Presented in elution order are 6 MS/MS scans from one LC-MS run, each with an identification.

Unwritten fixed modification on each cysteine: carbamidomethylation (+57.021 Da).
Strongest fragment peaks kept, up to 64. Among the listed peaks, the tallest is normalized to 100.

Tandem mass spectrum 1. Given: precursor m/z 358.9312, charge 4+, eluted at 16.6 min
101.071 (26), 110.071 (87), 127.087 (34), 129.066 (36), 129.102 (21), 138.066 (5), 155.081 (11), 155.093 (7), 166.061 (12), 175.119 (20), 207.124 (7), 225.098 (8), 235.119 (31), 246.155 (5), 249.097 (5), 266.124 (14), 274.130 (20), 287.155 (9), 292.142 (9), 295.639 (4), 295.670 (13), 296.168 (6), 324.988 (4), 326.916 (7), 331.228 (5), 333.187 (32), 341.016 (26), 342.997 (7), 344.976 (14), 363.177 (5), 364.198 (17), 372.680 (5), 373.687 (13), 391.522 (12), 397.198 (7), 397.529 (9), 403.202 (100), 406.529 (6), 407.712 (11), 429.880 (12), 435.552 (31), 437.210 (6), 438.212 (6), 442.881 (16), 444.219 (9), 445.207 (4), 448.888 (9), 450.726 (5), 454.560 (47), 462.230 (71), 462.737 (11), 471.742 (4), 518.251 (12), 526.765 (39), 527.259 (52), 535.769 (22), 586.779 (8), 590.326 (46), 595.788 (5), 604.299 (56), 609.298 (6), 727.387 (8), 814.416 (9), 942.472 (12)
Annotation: 175.119 [y_1], 246.155 [y_2], 333.187 [y_3], 462.230 [y_4], 590.326 [y_5], 727.387 [y_6], 364.198 [y_6²⁺], 814.416 [y_7], 407.712 [y_7²⁺], 942.472 [y_8], 471.742 [y_8²⁺], 535.769 [y_9²⁺], 604.299 [y_10²⁺], 403.202 [y_10³⁺], 435.552 [y_11³⁺], 326.916 [y_11⁴⁺], 454.560 [y_12³⁺], 129.066 [b_2], 363.177 [b_4], 444.219 [y_4-H2O], 445.207 [y_4-NH3], 287.155 [y_5-NH3²⁺], 462.737 [y_8-H2O²⁺], 526.765 [y_9-H2O²⁺], 527.259 [y_9-NH3²⁺], 595.788 [y_10-NH3²⁺], 101.071 [a_2], 127.087 [int GP-CO], 155.081 [int GP], 207.124 [int PH-CO], 225.098 [int SH], 235.119 [int PH], 266.124 [int HQ], 292.142 [int GPH], 110.071 [immonium H]
Peptide: AGPHQQSHKESAR (99%)

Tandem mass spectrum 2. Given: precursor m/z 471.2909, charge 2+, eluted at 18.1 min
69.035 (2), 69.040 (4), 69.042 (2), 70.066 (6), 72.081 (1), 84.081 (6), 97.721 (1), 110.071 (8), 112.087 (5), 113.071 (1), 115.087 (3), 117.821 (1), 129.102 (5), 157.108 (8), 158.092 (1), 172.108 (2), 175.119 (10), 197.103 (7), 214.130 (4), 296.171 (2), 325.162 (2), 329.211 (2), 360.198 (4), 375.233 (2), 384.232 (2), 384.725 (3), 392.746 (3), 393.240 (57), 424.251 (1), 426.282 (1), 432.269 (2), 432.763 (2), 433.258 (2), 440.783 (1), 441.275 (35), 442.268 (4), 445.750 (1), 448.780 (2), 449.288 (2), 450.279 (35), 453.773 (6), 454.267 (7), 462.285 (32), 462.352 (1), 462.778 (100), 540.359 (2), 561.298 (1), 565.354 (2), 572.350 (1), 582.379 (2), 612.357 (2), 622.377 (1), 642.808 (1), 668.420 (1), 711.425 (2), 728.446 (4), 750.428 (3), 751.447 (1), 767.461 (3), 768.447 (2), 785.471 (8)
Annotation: 175.119 [y_1], 360.198 [y_3], 728.446 [y_6], 214.130 [b_2], 426.282 [b_4], 582.379 [b_5], 767.461 [b_7], 384.232 [b_7²⁺], 157.108 [y_1-H2O], 158.092 [y_1-NH3], 612.357 [y_5-NH3], 711.425 [y_6-NH3], 197.103 [b_2-NH3], 296.171 [b_3-NH3], 565.354 [b_5-NH3], 622.377 [b_6-NH3], 750.428 [b_7-NH3], 375.233 [b_7-H2O²⁺], 462.285 [p-H2O²⁺], 462.778 [p-NH3²⁺], 72.081 [immonium V], 112.087 [immonium R-NH3]
Peptide: GRVIRGQR (90%)

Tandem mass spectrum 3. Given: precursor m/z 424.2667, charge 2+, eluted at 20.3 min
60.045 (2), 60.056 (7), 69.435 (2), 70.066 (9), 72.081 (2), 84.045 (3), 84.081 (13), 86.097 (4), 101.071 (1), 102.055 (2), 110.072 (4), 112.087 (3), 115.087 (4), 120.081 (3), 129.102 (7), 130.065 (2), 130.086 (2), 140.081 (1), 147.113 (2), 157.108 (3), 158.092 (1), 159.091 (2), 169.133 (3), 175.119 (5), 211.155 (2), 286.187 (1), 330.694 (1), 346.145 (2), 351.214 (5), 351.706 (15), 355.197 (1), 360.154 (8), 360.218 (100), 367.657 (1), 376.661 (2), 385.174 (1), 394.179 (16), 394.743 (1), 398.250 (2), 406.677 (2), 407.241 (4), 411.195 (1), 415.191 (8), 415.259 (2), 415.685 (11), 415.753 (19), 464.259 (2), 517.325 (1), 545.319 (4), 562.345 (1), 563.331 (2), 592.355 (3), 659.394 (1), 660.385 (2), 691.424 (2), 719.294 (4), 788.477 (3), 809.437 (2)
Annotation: 147.113 [y_1], 592.355 [y_5], 691.424 [y_6], 398.250 [b_4], 545.319 [b_5], 351.214 [b_6²⁺], 129.102 [y_1-H2O], 130.086 [y_1-NH3], 286.187 [y_2-NH3], 517.325 [a_5], 415.259 [p-H2O²⁺], 415.753 [p-NH3²⁺], 72.081 [immonium V], 84.081 [immonium K-NH3], 112.087 [immonium R-NH3], 120.081 [immonium F]
Peptide: RVAAFRK (90%)

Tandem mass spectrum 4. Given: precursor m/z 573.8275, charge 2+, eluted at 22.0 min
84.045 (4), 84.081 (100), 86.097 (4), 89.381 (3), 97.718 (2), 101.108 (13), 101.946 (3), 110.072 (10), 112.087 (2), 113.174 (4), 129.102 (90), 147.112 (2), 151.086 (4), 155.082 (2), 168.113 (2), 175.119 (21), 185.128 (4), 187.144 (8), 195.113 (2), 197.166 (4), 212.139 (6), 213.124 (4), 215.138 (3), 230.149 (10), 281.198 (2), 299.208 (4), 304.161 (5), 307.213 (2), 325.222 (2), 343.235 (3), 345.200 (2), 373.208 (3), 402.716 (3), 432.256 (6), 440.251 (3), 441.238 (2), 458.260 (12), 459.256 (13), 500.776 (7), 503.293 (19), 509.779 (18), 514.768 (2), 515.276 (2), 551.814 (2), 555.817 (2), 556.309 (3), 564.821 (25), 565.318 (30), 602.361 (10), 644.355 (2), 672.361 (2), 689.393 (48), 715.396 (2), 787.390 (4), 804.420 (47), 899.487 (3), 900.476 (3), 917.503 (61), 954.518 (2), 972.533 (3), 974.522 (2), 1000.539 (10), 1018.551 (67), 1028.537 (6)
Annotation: 175.119 [y_1], 304.161 [y_2], 432.256 [y_3], 503.293 [y_4], 602.361 [y_5], 689.393 [y_6], 345.200 [y_6²⁺], 804.420 [y_7], 402.716 [y_7²⁺], 917.503 [y_8], 459.256 [y_8²⁺], 1018.551 [y_9], 509.779 [y_9²⁺], 230.149 [b_2], 343.235 [b_3], 458.260 [b_4], 644.355 [b_6], 715.396 [b_7], 972.533 [b_9], 672.361 [y_6-NH3], 787.390 [y_7-NH3], 899.487 [y_8-H2O], 900.476 [y_8-NH3], 1000.539 [y_9-H2O], 500.776 [y_9-H2O²⁺], 212.139 [b_2-H2O], 213.124 [b_2-NH3], 325.222 [b_3-H2O], 440.251 [b_4-H2O], 441.238 [b_4-NH3], 954.518 [b_9-H2O], 101.108 [a_1], 564.821 [p-H2O²⁺], 565.318 [p-NH3²⁺], 187.144 [int TL-CO], 215.138 [int TL], 299.208 [int VAK], 84.045 [immonium E-H2O], 84.081 [immonium K-NH3], 86.097 [immonium L/I], 112.087 [immonium R-NH3]
Peptide: KTLDSVAKER (99%)

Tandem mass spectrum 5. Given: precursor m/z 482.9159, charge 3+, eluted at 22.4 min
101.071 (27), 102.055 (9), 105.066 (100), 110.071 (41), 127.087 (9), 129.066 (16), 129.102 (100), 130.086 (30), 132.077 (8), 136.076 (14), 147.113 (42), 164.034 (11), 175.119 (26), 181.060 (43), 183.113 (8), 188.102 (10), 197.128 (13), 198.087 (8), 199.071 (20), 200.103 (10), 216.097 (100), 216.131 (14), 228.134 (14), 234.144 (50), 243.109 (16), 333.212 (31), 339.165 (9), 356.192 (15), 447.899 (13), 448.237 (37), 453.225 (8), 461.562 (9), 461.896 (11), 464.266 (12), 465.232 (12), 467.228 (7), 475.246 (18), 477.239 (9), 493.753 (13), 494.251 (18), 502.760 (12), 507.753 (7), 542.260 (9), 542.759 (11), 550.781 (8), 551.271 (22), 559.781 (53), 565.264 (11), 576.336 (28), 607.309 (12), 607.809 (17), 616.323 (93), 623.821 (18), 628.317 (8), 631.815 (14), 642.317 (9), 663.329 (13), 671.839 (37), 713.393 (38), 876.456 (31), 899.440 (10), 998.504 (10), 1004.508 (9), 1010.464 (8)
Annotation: 147.113 [y_1], 234.144 [y_2], 333.212 [y_3], 448.237 [y_4], 576.336 [y_5], 713.393 [y_6], 876.456 [y_7], 1004.508 [y_8], 502.760 [y_8²⁺], 559.781 [y_9²⁺], 616.323 [y_10²⁺], 216.097 [b_2], 129.102 [y_1-H2O], 130.086 [y_1-NH3], 216.131 [y_2-H2O], 493.753 [y_8-H2O²⁺], 494.251 [y_8-NH3²⁺], 550.781 [y_9-H2O²⁺], 551.271 [y_9-NH3²⁺], 607.809 [y_10-NH3²⁺], 671.839 [y_11-NH3²⁺], 198.087 [b_2-H2O], 199.071 [b_2-NH3], 188.102 [a_2], 477.239 [p-NH3³⁺], 228.134 [int LN], 243.109 [int NQ], 356.192 [int QLN], 101.071 [immonium Q], 110.071 [immonium H], 136.076 [immonium Y]
Peptide: SQLNQYHKDVSK (99%)

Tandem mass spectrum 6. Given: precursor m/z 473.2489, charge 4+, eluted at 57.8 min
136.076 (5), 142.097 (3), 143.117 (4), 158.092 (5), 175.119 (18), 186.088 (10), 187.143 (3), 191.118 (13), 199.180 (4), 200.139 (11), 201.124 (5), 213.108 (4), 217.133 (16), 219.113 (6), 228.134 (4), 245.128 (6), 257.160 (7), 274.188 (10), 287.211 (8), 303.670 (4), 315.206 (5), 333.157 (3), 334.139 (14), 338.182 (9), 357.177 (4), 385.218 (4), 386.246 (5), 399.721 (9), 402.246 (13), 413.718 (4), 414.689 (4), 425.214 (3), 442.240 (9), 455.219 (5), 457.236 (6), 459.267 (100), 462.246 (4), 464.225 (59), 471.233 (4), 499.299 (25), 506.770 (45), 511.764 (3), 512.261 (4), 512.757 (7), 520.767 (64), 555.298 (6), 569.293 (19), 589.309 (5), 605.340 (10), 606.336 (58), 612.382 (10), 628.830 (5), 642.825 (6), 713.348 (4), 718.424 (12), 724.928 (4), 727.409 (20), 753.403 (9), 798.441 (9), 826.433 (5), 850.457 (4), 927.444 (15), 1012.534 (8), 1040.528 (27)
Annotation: 175.119 [y_1], 274.188 [y_2], 402.246 [y_3], 459.267 [y_4], 606.336 [y_5], 303.670 [y_5²⁺], 753.403 [y_6], 850.457 [y_7], 927.444 [b_8], 464.225 [b_8²⁺], 1040.528 [b_9], 520.767 [b_9²⁺], 569.293 [b_10²⁺], 642.825 [b_11²⁺], 158.092 [y_1-NH3], 257.160 [y_2-NH3], 385.218 [y_3-NH3], 442.240 [y_4-NH3], 589.309 [y_5-NH3], 455.219 [b_8-H2O²⁺], 511.764 [b_9-H2O²⁺], 1012.534 [a_9], 186.088 [int QG], 200.139 [int QV-CO], 217.133 [int PF-CO], 228.134 [int QV], 245.128 [int PF], 333.157 [int FGQ], 512.261 [b_9-H2O²⁺+i]
Peptide: VDSHFRQGIPFFGQVR (99%)

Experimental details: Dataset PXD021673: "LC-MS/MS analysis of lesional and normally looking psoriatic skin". Sample from Homo sapiens. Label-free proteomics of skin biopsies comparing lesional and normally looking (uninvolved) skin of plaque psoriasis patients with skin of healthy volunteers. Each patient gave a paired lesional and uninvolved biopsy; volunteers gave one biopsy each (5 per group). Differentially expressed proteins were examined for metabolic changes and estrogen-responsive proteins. Punch biopsies homogenised in liquid nitrogen, SDC lysis with TCEP/chloroacetamide, trypsin digestion, SDB-RPS StageTip cleanup; nano-LC on C18 column (55 min gradient), Q Exactive Plus DDA with HCD, label-free MaxQuant quantification. Sample conditions: material: healthy skin; clinical group: healthy volunteer. Protein cleavage by trypsin. Method used for fragmentation: HCD.